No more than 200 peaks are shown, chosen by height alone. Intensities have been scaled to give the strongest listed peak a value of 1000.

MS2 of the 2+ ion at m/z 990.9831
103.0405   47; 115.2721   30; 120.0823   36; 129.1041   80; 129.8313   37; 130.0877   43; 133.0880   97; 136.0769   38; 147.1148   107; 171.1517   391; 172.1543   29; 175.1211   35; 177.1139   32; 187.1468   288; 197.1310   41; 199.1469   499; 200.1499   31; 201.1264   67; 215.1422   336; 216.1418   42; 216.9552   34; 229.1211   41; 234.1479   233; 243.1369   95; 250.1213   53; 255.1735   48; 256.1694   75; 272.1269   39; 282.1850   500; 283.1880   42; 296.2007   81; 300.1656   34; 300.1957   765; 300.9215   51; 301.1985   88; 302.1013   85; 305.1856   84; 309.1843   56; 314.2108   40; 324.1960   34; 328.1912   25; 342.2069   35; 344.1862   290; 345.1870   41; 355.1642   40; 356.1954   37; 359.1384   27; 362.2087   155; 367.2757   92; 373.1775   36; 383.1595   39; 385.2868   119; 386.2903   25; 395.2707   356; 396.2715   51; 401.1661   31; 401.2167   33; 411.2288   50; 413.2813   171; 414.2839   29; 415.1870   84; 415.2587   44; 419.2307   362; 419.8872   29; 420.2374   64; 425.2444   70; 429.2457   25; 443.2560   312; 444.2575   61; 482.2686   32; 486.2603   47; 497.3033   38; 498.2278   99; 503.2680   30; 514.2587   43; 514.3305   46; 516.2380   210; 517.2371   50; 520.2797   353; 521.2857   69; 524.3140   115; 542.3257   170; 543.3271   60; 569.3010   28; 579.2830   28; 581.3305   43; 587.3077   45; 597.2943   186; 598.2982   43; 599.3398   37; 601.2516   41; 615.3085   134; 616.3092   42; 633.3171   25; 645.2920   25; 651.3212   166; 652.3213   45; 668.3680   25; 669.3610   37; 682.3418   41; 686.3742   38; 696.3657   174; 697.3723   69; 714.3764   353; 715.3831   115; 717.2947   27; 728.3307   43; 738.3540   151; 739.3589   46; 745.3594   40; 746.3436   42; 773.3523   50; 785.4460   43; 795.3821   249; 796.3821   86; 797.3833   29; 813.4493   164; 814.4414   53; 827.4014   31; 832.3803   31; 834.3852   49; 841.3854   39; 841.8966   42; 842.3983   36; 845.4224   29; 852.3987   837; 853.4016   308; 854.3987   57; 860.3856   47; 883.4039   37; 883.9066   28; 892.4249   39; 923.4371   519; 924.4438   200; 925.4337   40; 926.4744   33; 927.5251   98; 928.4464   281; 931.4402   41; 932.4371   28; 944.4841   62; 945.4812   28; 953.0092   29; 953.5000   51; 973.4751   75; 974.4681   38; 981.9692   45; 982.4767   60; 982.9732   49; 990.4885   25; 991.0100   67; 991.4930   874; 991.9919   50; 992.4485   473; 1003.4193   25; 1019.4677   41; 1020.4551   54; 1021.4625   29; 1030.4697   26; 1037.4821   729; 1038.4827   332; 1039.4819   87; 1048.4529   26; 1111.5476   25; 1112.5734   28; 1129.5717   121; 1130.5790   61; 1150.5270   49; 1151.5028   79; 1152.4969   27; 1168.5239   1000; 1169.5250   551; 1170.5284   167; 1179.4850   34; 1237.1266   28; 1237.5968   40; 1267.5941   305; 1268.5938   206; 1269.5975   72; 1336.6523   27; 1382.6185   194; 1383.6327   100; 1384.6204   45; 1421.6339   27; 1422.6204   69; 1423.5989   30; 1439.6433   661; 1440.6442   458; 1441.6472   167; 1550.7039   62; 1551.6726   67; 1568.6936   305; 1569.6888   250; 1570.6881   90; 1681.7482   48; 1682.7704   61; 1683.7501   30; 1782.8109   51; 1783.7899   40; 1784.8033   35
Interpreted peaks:
m/z 147.1148: y1
m/z 234.1479: y2
m/z 305.1856: y3
m/z 362.2087: y4
m/z 419.2307: y5
m/z 520.2797: y6
m/z 651.3212: y7
m/z 738.3540: y8
m/z 795.3821: y9
m/z 852.3987: y10
m/z 923.4371: y11
m/z 1037.4821: y12
m/z 1168.5239: y13
m/z 1267.5941: y14
m/z 1382.6185: y15
m/z 1439.6433: y16
m/z 1568.6936: y17
m/z 841.3854: y18(2+)
m/z 1782.8109: y19
m/z 199.1469: b2
m/z 300.1957: b3
m/z 413.2813: b4
m/z 542.3257: b5
m/z 714.3764: b7
m/z 813.4493: b8
m/z 944.4841: b9
m/z 1129.5717: b11
m/z 129.1041: y1-H2O
m/z 130.0877: y1-NH3
m/z 401.2167: y5-H2O
m/z 633.3171: y7-H2O
m/z 834.3852: y10-H2O
m/z 1019.4677: y12-H2O
m/z 1020.4551: y12-NH3
m/z 1151.5028: y13-NH3
m/z 1421.6339: y16-H2O
m/z 1422.6204: y16-NH3
m/z 1551.6726: y17-NH3
m/z 832.3803: y18-H2O(2+)
m/z 883.4039: y19-NH3(2+)
m/z 282.1850: b3-H2O
m/z 395.2707: b4-H2O
m/z 524.3140: b5-H2O
m/z 696.3657: b7-H2O
m/z 926.4744: b9-H2O
m/z 171.1517: a2
m/z 385.2868: a4
m/z 514.3305: a5
m/z 785.4460: a8
m/z 982.4767: precursor-NH3(2+)
m/z 187.1468: int TL-CO
m/z 197.1310: int TL-H2O
m/z 201.1264: int VT
m/z 215.1422: int TL
m/z 243.1369: int LE
m/z 272.1269: int GDV
m/z 296.2007: int VTL-H2O
m/z 302.1013: int EGD
m/z 314.2108: int VTL
m/z 344.1862: int TLE
m/z 415.1870: int LEGD
m/z 443.2560: int VTLE
m/z 172.1543: a2 iso1
m/z 200.1499: b2 iso1
m/z 283.1880: b3-H2O iso1
m/z 301.1985: b3 iso1
m/z 345.1870: int TLE iso1
m/z 386.2903: a4 iso1
m/z 396.2715: b4-H2O iso1
m/z 414.2839: b4 iso1
m/z 420.2374: y5 iso1
m/z 444.2575: int VTLE iso1
m/z 521.2857: y6 iso1
m/z 543.3271: b5 iso1
m/z 652.3213: y7 iso1
m/z 697.3723: b7-H2O iso1
m/z 715.3831: b7 iso1
m/z 739.3589: y8 iso1
m/z 796.3821: y9 iso1
m/z 797.3833: y9 iso2
m/z 853.4016: y10 iso1
m/z 854.3987: y10 iso2
m/z 883.9066: y19-NH3(2+) iso1
m/z 924.4438: y11 iso1
m/z 945.4812: b9 iso1
m/z 982.9732: precursor-NH3(2+) iso1
m/z 1021.4625: y12-NH3 iso1
m/z 1038.4827: y12 iso1
m/z 1039.4819: y12 iso2
m/z 1130.5790: b11 iso1
m/z 1152.4969: y13-NH3 iso1
m/z 1169.5250: y13 iso1
m/z 1170.5284: y13 iso2
m/z 1268.5938: y14 iso1
m/z 1269.5975: y14 iso2
m/z 1383.6327: y15 iso1
m/z 1440.6442: y16 iso1
m/z 1441.6472: y16 iso2
m/z 1569.6888: y17 iso1
m/z 1570.6881: y17 iso2
What it could be:
#1 VVTLEGDVMNAGGSMTGGASK | confident, 99%
Modifications: none | Theoretical neutral mass: 1979.9292 Da | Backbone bonds with an ion: 19 of 20 | Organism: Carnobacterium divergens | Order taken from the database: none

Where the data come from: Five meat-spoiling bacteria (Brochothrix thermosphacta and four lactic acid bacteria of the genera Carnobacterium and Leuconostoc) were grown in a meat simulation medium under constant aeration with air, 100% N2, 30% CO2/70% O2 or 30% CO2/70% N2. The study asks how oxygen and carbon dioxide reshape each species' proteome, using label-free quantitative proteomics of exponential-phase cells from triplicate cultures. Recorded for this sample: material: bacterial cells; medium: meat simulation medium; time: exponential growth phase. The digesting enzyme was trypsin. Acquisition: HCD on Q Exactive HF-X.